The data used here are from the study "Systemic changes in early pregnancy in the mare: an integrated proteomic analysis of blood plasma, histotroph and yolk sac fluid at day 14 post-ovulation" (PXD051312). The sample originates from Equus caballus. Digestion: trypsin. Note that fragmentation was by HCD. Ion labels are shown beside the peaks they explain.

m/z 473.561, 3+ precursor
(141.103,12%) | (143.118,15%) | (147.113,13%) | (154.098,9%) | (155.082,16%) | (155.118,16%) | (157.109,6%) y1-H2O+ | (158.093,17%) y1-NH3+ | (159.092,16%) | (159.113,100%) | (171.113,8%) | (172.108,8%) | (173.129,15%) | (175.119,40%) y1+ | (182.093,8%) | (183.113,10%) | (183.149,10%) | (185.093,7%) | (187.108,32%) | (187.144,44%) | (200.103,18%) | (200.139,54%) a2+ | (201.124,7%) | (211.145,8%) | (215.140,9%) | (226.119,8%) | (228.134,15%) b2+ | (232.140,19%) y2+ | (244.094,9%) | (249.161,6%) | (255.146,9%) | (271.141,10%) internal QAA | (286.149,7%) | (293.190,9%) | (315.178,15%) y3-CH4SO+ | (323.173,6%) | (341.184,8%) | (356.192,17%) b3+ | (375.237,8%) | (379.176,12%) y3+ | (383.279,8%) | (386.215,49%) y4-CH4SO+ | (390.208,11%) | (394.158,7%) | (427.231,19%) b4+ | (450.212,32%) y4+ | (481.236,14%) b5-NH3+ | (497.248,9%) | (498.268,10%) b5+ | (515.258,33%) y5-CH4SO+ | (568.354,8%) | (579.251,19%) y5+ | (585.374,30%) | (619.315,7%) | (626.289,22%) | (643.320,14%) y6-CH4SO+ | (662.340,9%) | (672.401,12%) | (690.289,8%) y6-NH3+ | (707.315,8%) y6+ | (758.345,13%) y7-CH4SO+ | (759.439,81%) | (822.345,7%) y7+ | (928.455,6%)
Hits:
  NIQAAVDQEAM[+15.9949]GR (confidence 99%)
Molecular formula: C56H95N19O22S; Theoretical neutral mass: 1417.6620 Da; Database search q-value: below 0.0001; Observed mass: 1417.661 Da; Order taken from the database: N1-I2
Probable second peptide in the scan: SVSSPLLSR, charge 2, m/z 473.27; its peaks: 187.108 [b2+] | 375.237 [y3+] | 585.374 [y5+] | 672.401 [y6+] | 759.439 [y7+]